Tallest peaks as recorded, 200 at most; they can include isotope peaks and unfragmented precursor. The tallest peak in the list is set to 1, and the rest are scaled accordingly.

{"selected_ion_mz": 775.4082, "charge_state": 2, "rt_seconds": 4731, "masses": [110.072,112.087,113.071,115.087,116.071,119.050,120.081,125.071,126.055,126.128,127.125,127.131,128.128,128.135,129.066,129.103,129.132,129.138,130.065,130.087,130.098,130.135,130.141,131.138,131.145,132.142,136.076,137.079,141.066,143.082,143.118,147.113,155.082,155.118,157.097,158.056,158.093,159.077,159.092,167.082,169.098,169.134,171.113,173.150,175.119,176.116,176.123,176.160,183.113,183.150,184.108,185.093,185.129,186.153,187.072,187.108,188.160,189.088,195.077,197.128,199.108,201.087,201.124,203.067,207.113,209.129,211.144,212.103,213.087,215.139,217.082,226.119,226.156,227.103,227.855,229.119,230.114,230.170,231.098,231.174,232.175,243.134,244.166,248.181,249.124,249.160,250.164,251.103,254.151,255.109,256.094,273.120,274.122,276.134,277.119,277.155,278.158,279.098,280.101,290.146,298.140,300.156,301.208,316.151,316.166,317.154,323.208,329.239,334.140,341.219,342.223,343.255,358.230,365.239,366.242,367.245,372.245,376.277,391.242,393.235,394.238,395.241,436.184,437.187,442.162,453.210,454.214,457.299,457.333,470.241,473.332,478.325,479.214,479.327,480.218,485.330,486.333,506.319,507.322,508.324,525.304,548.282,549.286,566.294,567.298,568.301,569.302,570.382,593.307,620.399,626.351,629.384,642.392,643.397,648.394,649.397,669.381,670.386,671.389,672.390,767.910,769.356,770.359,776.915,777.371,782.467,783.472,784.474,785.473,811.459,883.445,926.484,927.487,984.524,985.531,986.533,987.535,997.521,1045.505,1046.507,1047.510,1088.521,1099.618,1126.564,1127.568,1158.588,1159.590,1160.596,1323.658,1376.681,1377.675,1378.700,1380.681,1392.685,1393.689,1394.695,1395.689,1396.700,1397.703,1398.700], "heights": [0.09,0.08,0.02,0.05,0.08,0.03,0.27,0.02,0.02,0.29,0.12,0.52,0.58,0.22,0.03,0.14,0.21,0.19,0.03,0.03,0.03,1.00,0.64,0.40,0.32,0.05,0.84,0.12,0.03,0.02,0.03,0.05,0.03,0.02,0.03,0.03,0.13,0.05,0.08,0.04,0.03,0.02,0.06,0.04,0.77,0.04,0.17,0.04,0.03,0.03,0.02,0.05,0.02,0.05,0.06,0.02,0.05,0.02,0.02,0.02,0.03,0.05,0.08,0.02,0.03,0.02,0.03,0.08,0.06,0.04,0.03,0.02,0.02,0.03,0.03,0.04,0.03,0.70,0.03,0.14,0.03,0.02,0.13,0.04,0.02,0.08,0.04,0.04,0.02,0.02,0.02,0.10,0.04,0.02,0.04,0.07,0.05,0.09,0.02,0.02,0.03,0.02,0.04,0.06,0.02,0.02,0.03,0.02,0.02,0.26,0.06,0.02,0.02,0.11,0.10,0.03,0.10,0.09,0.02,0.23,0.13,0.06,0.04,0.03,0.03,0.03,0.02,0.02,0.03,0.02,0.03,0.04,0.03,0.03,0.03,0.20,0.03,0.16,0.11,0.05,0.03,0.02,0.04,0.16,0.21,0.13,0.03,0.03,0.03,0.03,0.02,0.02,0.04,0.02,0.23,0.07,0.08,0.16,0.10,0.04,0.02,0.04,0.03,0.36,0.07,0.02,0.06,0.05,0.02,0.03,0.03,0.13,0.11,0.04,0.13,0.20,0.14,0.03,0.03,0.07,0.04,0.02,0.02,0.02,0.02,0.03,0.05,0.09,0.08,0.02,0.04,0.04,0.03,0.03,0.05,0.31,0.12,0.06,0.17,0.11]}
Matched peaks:
R-NH3 immonium: 112.087
tag reporter: 126.128
tag reporter: 127.125
tag reporter: 127.131
tag reporter: 128.128
tag reporter: 128.135
tag reporter: 129.132
tag reporter: 129.138
tag reporter: 130.135
tag reporter: 130.141
tag reporter: 131.138
tag reporter: 131.145
tag reporter isotope: 132.142
Y immonium: 136.076
Y immonium isotope: 137.079
y1-NH3: 158.093
y1: 175.119
y1 isotope: 176.123
tag ion: 230.170
tag ion isotope: 231.174
tag ion 2nd isotope: 232.175
y2-NH3: 273.120
y2-NH3 isotope: 274.122
y2: 290.146
internal LSD-H2O: 298.140
internal LSD: 316.151
internal LSD isotope: 317.154
a1: 365.239
b1: 393.235
b1 isotope: 394.238
b1 2nd isotope: 395.241
y3-NH3: 436.184
y3: 453.210
a2: 478.325
internal YLSD: 479.214
b2: 506.319
b2 isotope: 507.322
b2 2nd isotope: 508.324
y4-H2O: 548.282
y4: 566.294
b3: 669.381
b4: 782.467
b6: 984.524
First choice: (tmt)-YLYLSDLYDR [0.99]
Precursor mass error: -0.5 ppm; Bond coverage: 8 of 9; Observed mass: 1548.802 Da

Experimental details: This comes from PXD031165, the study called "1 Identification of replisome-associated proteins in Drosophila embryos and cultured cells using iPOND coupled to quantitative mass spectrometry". Source species: Drosophila melanogaster. iPOND (isolation of proteins on nascent DNA) coupled to TMT quantitative proteomics was used to identify replication fork-associated proteins in post-MZT Drosophila embryos and cultured S2 cells. EdU pulse-labelled samples were compared with thymidine chase controls across biological replicates multiplexed in one TMT experiment per system. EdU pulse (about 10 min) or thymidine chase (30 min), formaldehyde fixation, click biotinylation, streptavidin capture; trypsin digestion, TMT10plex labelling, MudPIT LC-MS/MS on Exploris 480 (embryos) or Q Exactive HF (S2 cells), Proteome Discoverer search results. The sample: extract: iPOND streptavidin pull-down of EdU-labelled nascent chromatin; multiplexed conditions: EdU pulse and thymidine chase replicates. Enzymatic digestion was performed using trypsin. Fragmentation method: HCD.